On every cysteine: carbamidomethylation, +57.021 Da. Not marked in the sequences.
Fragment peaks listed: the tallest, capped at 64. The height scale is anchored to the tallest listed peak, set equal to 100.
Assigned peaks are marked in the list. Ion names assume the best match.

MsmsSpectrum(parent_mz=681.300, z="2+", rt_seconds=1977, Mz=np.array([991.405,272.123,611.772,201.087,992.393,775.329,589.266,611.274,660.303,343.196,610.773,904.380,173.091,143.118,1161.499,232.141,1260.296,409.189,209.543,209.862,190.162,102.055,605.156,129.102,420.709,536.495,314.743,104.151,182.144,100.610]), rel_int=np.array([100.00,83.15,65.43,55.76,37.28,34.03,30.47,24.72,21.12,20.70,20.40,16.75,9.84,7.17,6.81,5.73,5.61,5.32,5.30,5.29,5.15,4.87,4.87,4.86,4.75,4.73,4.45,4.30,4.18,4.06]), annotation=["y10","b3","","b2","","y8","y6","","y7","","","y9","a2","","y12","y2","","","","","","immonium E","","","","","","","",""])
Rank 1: AQ[Deamidated]AVSEDAGGNEGR
How sure: secure
Elemental formula: C52H84N18O25
Calculated monoisotopic mass: 1360.5855 Da
Share of listed intensity explained: 61%
Protein match: Eukaryotic translation initiation factor 3 subunit B (EIF3B, P55884)
Protein positions: 121-134
Residues the ladder does not order: A1-Q2, G9-E12, G13-R14

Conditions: Taxon: Homo sapiens. Sample details: material: colorectal tissue, microdissected cells (FFPE); clinical group: adenoma. Proteins were cut into peptides with trypsin. The technique used to fragment the peptides was HCD.